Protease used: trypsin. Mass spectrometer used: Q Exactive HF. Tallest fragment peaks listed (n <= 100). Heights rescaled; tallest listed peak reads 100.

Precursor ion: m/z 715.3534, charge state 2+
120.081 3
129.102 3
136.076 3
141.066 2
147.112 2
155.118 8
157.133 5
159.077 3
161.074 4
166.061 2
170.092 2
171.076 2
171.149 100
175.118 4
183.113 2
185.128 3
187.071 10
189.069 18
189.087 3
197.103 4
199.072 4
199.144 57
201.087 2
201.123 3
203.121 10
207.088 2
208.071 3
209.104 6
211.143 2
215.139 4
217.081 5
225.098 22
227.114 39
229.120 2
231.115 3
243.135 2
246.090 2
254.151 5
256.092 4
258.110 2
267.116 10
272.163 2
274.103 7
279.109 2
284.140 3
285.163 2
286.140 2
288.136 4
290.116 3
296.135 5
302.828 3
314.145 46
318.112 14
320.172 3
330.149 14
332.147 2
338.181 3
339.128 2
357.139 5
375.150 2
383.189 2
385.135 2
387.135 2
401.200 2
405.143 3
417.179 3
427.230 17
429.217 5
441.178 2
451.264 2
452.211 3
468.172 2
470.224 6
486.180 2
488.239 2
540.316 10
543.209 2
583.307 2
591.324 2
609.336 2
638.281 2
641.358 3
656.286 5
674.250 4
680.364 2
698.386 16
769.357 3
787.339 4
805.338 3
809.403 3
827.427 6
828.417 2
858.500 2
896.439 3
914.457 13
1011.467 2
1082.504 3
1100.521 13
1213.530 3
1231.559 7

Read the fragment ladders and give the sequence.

The precursor is at m/z 715.3534, its charge is 2+, and its neutral mass is 1428.692 Da.

y series, C-terminal residue first, counted from water plus a proton (19.018):
y2 227.114: +208.096 = a gap that could be A + H
y3 314.145: +87.031 = S
y4 427.230: +113.085 = L/I
y5 540.316: +113.086 = L/I
y6 641.358: +101.042 = T
y7 698.386: +57.028 = G
y8 827.427: +129.041 = E
y9 914.457: +87.030 = S
y? 1100.521: +186.064 = a gap that could be W, or A + D, or E + G
y? 1231.559: +131.038 = M
MH+ exceeds the last y ion by 198.14, corresponding to a gap consistent with V + V

These steps get as far as {198.14}M{186.064}SEGTLLS{208.096}, leaving the gaps open. L stands for leucine or isoleucine, which have the same mass.

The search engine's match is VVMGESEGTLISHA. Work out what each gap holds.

VV accounts for the 198.14 gap (calc. 198.137).
GE accounts for the 186.064 gap (calc. 186.064).
HA accounts for the 208.096 gap (calc. 208.096).
Calculated mass 1428.692 Da; observed 1428.692 Da.

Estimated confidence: 0.99
What each peak is: 227.114 (y2) | 314.145 (y3) | 427.230 (y4) | 540.316 (y5) | 641.358 (y6) | 698.386 (y7) | 827.427 (y8) | 914.457 (y9) | 1100.521 (y11) | 1231.559 (y12) | 199.144 (b2) | 209.104 (y2-H2O) | 296.135 (y3-H2O) | 896.439 (y9-H2O) | 1082.504 (y11-H2O) | 171.149 (a2) | 141.066 (internal GT-H2O) | 159.077 (internal GT) | 161.074 (internal MG-CO) | 183.113 (internal IS-H2O) | 187.071 (internal GE) | 189.069 (internal MG) | 189.087 (internal ES-CO) | 197.103 (internal SH-CO) | 199.072 (internal ES-H2O) | 201.123 (internal IS) | 203.121 (internal VM-CO) | 207.088 (internal SH-H2O) | 215.139 (internal TL) | 217.081 (internal ES) | 225.098 (internal SH) | 231.115 (internal VM) | 256.092 (internal GES-H2O) | 274.103 (internal GES) | 288.136 (internal VMG) | 318.112 (internal MGE) | 320.172 (internal ISH-H2O) | 338.181 (internal ISH) | 375.150 (internal SEGT) | 401.200 (internal EGTL) | 405.143 (internal MGES) | 417.179 (internal VMGE) | 451.264 (internal LISH)